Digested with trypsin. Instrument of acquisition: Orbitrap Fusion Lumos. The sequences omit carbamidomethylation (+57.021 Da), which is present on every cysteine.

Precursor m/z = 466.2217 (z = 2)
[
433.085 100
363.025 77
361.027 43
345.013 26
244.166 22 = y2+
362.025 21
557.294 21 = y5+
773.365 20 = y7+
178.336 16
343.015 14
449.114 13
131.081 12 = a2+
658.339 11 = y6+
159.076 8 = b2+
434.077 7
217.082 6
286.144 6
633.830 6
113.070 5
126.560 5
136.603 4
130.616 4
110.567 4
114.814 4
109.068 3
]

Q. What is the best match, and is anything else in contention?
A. GTDTPSEPK
ID confidence: 0.99

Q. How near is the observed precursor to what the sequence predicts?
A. The expected m/z is 466.2220, making the error -0.6 ppm.

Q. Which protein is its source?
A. DUF2897 domain-containing protein (VC_2154, Q9KQ50), residues 63 to 71.

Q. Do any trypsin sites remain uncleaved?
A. None.

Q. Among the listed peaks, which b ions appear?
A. b2.